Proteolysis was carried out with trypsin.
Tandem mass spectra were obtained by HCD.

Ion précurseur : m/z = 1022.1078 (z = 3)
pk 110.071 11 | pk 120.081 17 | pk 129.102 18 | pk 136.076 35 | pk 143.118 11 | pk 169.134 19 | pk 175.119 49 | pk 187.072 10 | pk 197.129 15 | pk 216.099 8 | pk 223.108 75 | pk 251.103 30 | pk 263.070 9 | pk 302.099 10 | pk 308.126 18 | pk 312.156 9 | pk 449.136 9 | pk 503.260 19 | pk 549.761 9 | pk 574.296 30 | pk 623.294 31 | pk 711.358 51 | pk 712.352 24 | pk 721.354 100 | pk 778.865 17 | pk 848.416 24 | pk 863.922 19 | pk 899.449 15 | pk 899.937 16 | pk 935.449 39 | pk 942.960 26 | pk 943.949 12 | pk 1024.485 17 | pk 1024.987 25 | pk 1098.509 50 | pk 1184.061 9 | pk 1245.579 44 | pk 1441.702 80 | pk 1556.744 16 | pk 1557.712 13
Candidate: SYGEDM(+15.99)GNFYSAGLDPVFYSHHANVDR
Probability: 99%
Modified residues: oxidation on M6 | Mass error: -2.5 ppm | Matched intensity: 92% | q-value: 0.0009 | Stretches of unproven order: S1-Y2, E4-F9, G13-L14, P16-V17, N24-D26
Fragment matches: 175.119 (y1+), 503.260 (y4+), 574.296 (y5+), 711.358 (y6+), 848.416 (y7+), 935.449 (y8+), 1098.509 (y9+), 549.761 (y9++), 1245.579 (y10+), 623.294 (y10++), 1441.702 (y12+), 721.354 (y12++), 1556.744 (y13+), 778.865 (y13++), 863.922 (y15++), 899.449 (y16++), 942.960 (y17++), 1024.485 (y18++), 251.103 (b2+), 308.126 (b3+), 712.352 (y12-H2O++), 223.108 (a2+), 169.134 (int(PV-CO)), 187.072 (int(GE)), 197.129 (int(PV)), 216.099 (int(SAG)), 263.070 (int(DM(+15.99))), 302.099 (int(GED)), 312.156 (int(DPV)), 449.136 (int(GEDM(+15.99))), 110.071 (imm. H), 120.081 (imm. F), 136.076 (imm. Y), 1024.987 (y18++ iso1)